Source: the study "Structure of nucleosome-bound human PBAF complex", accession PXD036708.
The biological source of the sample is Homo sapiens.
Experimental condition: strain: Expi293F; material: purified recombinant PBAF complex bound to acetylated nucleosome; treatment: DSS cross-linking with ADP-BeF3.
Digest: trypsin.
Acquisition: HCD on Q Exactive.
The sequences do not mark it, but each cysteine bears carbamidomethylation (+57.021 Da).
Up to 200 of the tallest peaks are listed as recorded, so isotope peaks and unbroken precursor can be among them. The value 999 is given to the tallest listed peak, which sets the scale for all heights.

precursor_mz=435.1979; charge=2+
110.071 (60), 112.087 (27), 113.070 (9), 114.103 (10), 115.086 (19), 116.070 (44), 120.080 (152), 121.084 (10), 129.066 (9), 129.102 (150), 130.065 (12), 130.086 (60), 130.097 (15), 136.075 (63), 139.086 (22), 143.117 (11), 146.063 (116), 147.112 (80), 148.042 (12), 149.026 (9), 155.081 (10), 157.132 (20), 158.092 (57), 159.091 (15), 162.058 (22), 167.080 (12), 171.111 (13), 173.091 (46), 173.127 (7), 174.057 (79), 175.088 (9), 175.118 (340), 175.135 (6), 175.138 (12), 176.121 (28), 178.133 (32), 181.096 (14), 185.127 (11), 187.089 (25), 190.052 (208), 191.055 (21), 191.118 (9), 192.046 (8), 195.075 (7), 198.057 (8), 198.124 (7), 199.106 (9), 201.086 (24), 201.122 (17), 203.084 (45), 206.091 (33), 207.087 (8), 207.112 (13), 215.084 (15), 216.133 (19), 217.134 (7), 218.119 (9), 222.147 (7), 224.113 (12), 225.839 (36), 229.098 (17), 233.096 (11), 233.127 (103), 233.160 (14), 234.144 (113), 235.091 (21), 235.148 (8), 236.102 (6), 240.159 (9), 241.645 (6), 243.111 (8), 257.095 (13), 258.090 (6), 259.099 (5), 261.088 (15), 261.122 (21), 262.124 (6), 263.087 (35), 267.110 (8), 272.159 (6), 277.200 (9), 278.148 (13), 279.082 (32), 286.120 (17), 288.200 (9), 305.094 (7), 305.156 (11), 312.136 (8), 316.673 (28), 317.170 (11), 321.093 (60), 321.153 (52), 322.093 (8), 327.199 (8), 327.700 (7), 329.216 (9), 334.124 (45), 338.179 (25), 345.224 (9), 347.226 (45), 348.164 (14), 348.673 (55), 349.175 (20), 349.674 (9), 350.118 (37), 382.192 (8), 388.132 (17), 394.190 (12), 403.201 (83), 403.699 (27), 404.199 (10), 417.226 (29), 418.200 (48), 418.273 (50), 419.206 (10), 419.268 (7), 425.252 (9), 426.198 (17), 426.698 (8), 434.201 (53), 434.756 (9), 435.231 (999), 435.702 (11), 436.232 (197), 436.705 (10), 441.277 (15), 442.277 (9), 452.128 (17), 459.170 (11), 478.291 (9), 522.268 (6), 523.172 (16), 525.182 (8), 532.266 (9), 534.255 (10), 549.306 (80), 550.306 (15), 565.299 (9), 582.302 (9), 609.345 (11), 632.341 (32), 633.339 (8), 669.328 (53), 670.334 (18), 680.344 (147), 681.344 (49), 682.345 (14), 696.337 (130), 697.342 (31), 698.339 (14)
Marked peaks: 129.102 y1-18 | 130.086 y1-17 | 147.112 y1 | 162.058 a1 | 190.052 b1 | 191.055 b1 M+1 | 201.122 y4-17^2 | 216.133 y2-18 | 234.144 y2 | 235.148 y2 M+1 | 257.095 b2-64 | 272.159 ALS internal | 321.093 b2 | 329.216 y3-18 | 334.124 MMA internal | 347.226 y3 | 388.132 b3-64 | 403.201 parent-64^2 | 403.699 parent-64^2 M+1 | 404.199 parent-64^2 M+2 | 426.198 parent-18^2 | 426.698 parent-18^2 M+1 | 452.128 b3 | 459.170 b4-64 | 523.172 b4 | 549.306 y5 | 550.306 y5 M+1 | 680.344 y6 | 681.344 y6 M+1 | 682.345 y6 M+2
Match: (+42.01)-M(+15.99)MMALSK, probability 70%; else (+42.01)-MM(+15.99)MALSK, probability 30%
The peaks do not settle the modification site.
Protein match: SWI/SNF-related matrix-associated actin-dependent regulator of chromatin subfamily B member 1 (SMARCB1, Q12824)
Protein positions: 2-8
Observed mass: 868.381 Da